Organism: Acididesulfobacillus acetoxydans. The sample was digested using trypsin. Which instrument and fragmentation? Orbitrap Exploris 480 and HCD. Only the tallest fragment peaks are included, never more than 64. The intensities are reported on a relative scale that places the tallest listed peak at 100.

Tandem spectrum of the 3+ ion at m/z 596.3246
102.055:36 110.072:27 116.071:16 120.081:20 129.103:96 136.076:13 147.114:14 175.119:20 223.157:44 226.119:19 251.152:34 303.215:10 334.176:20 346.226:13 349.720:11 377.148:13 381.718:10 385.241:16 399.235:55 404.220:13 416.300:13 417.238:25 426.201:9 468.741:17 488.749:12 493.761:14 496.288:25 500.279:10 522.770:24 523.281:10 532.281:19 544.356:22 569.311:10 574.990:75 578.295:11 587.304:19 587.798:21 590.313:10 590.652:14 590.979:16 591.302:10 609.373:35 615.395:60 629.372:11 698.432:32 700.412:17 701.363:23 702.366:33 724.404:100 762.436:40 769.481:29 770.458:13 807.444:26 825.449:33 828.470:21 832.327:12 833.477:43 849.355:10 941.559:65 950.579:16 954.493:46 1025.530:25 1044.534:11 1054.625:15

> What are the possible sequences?
RIEPLDTEAM[+15.9949]AQIRK
Estimated confidence: confident

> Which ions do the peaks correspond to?
| m/z | ion |
|---|---|
| 102.06 | imm E |
| 129.10 | y1-H2O+ |
| 147.11 | y1+ |
| 303.22 | y2+ |
| 349.72 | y6-CH4SO++ |
| 381.72 | y6++ |
| 385.24 | y7-CH4SO++ |
| 399.24 | b3+ |
| 404.22 | b7-H2O++ |
| 416.30 | y3+ |
| 417.24 | y7++ |
| 468.74 | b8-H2O++ |
| 496.29 | b4+ |
| 523.28 | y9-H2O++ |
| 532.28 | y9++ |
| 544.36 | y4+ |
| 574.99 | precursor-CH4SO+++ |
| 590.31 | precursor-H2O+++ |
| 590.65 | precursor-NH3+++ |
| 609.37 | b5+ |
| 615.40 | y5+ |
| 698.43 | y6-CH4SO+ |
| 724.40 | b6+ |
| 762.44 | y6+ |
| 807.44 | b7-H2O+ |
| 825.45 | b7+ |
| 833.48 | y7+ |
| 954.49 | b8+ |
| 1025.53 | b9+ |
Looks chimeric with: HILQAANAVVR (2+, m/z 596.36): y1+ 175.12, b2+ 251.15, y6+ 629.37, y7+ 700.41, y8+ 828.47, y9+ 941.56